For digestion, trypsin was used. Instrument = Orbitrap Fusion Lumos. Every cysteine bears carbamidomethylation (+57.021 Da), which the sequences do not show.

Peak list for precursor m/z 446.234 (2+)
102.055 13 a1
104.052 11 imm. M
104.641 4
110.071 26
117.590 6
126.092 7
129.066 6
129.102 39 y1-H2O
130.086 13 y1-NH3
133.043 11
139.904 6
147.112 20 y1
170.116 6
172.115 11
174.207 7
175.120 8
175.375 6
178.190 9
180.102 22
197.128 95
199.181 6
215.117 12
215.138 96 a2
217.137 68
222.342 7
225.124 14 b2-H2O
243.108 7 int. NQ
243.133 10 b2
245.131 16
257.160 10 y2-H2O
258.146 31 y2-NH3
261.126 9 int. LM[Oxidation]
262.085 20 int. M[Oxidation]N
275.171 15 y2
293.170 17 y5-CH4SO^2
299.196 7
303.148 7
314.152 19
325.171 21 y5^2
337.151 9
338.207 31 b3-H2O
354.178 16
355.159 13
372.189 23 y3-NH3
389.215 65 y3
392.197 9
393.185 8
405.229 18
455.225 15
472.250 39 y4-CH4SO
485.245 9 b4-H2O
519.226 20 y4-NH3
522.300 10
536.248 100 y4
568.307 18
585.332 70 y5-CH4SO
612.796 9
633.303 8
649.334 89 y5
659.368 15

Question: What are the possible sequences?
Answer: ELLM[Oxidation]NQK
Confidence in the match: 98%
Runners-up: none in contention

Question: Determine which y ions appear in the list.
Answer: y1, y2, y3, y4 and y5.

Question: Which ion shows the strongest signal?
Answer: m/z 536.248 = y4; the last 4 residues (MNQK), charge 1+.